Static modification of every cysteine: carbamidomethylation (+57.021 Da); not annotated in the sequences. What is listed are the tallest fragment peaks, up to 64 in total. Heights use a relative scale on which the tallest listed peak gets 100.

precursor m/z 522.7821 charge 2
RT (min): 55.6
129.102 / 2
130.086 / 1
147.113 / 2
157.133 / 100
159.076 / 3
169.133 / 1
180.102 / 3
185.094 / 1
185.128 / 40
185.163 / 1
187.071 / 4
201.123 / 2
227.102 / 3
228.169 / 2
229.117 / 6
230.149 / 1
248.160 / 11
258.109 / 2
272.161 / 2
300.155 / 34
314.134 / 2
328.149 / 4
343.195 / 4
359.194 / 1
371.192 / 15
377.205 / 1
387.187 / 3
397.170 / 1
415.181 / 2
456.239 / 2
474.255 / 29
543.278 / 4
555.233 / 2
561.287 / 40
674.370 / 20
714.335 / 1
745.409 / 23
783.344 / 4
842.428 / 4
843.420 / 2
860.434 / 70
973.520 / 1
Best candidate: ALDAISPETK (confident)
Chemical formula: C45H77N11O17 | Theoretical neutral mass: 1043.5499 Da | Error: -0.2 ppm | Matched intensity: 95% | Residues whose order the peaks leave open: none
Marked peaks:
y(1)-H2O	129.10
y(1)-NH3	130.09
y(1)	147.11
a(2)	157.13
internal-DA-CO	159.08
b(2)	185.13
internal-DA	187.07
internal-IS	201.12
internal-PE	227.10
internal-LD	229.12
y(2)-H2O	230.15
y(2)	248.16
a(3)	272.16
b(3)	300.16
internal-SPE	314.13
internal-PET	328.15
a(4)	343.20
y(3)-H2O	359.19
b(4)	371.19
y(3)	377.21
internal-DAIS	387.19
internal-SPET	415.18
y(4)	474.26
y(5)-H2O	543.28
y(5)	561.29
y(6)	674.37
y(7)	745.41
y(8)-H2O	842.43
y(8)	860.43
y(9)	973.52

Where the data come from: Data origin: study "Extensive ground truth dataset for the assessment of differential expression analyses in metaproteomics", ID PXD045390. The digesting enzyme was trypsin. Fragmentation was carried out by HCD, with Orbitrap Exploris 480 as the instrument.